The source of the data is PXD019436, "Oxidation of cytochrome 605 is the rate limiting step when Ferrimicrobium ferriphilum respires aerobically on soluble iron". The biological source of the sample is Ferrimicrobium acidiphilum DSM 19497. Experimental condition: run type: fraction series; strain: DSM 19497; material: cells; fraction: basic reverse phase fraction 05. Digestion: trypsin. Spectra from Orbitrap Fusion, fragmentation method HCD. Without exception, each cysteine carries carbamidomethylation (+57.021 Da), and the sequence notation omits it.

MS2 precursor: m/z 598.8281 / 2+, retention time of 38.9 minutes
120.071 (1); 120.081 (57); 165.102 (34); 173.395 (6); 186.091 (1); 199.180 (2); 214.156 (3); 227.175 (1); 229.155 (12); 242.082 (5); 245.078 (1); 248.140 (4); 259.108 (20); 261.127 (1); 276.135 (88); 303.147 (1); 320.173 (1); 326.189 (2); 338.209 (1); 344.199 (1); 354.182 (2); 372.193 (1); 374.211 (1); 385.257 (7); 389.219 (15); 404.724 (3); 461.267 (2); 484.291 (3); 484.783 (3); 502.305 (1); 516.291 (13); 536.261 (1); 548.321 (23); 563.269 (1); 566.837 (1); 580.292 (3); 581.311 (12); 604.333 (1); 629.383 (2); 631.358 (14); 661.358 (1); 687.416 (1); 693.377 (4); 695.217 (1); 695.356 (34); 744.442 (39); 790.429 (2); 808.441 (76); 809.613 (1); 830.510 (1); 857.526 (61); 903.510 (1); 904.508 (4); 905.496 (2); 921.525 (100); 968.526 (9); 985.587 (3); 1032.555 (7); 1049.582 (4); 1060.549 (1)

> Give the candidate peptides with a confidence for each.
- FQILM(ox)YRPL (99%)

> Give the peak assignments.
{"120.081": "imm(F)", "199.180": "int. IL-CO", "227.175": "int. IL", "229.155": "y2", "248.140": "a2", "259.108": "b2-NH3", "261.127": "int. LM(ox)", "276.135": "b2", "320.173": "int. YR", "372.193": "b3-NH3", "374.211": "int. ILM(ox)", "385.257": "y3", "389.219": "b3", "404.724": "y6(2+)", "461.267": "y7(2+)", "484.291": "b4-H2O", "502.305": "b4", "548.321": "y4", "580.292": "int. LM(ox)YR", "631.358": "y5-CH4SO", "695.356": "y5", "744.442": "y6-CH4SO", "808.441": "y6", "857.526": "y7-CH4SO", "904.508": "b7-CH4SO", "921.525": "y7", "985.587": "y8-CH4SO", "1032.555": "y8-NH3", "1049.582": "y8"}